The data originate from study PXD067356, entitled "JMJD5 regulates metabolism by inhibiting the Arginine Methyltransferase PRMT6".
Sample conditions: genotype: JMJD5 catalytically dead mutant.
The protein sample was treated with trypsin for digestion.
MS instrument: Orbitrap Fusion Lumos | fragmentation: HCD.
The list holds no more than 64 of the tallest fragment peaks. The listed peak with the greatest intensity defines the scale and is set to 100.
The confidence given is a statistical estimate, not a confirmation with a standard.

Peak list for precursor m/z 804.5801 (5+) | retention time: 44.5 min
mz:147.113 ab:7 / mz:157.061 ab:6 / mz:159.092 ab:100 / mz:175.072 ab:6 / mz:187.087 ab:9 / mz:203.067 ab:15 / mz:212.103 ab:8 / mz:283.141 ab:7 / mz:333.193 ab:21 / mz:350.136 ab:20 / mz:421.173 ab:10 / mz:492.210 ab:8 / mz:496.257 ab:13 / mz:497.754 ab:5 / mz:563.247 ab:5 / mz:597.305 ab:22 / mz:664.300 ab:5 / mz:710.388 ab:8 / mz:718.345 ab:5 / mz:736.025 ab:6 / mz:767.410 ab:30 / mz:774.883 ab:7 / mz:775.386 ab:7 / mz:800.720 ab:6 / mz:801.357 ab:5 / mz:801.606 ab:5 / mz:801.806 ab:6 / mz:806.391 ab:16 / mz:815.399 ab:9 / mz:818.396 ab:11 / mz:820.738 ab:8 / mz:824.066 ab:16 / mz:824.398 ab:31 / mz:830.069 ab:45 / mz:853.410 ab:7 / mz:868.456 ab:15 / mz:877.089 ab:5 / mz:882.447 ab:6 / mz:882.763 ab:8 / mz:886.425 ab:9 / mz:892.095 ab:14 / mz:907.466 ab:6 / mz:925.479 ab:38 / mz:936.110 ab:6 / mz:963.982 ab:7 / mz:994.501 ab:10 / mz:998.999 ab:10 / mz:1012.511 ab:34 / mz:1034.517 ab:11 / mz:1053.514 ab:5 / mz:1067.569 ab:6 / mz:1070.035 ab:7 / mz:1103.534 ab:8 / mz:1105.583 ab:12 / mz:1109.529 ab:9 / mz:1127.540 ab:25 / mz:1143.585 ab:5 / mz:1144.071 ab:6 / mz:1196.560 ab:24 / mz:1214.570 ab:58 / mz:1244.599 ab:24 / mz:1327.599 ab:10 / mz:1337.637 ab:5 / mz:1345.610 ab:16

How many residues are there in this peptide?
The peptide is 36 residues long.

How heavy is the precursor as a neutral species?
(m/z − 1.00728) × 5 = 4017.864 Da.

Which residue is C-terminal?
That is lysine (K).

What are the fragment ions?
147.113 -> y1 | 333.193 -> y2 | 496.257 -> y3 | 597.305 -> y4 | 710.388 -> y5 | 767.410 -> y6 | 868.456 -> y7 | 925.479 -> y8 | 1012.511 -> y9 | 1127.540 -> y10 | 1214.570 -> y11 | 1345.610 -> y12 | 203.067 -> b2 | 350.136 -> b3 | 421.173 -> b4 | 492.210 -> b5 | 563.247 -> b6 | 664.300 -> b7 | 801.357 -> b8 | 718.345 -> b13^2 | 774.883 -> b14^2 | 818.396 -> b15^2 | 882.447 -> b16^2 | 1103.534 -> b20^2 | 736.025 -> b20^3 | 806.391 -> b22^3 | 1244.599 -> b23^2 | 830.069 -> b23^3 | 1337.637 -> b24^2 | 892.095 -> b24^3 | 907.466 -> y8-H2O | 994.501 -> y9-H2O | 497.754 -> y9-H2O^2 | 1109.529 -> y10-H2O | 1196.560 -> y11-H2O | 1327.599 -> y12-H2O | 175.072 -> a2 | 212.103 -> internal PN | 283.141 -> internal PNA | 159.092 -> immonium W | 775.386 -> b14^2 iso1

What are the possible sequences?
SDFAAATHPRAFYLSKPDETPNAWMSDSGTGLTYWK, firm, 99%

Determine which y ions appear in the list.
y1, y2, y3, y4, y5, y6, y7, y8, y9, y10, y11 and y12.

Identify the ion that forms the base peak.
m/z 159.092 is labelled immonium W, which refers to the immonium ion of tryptophan.

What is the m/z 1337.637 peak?
The peak at m/z 1337.637 is the ion b24^2, which here means the first 24 residues (SDFAAATHPRAFYLSKPDETPNAW), charge 2+.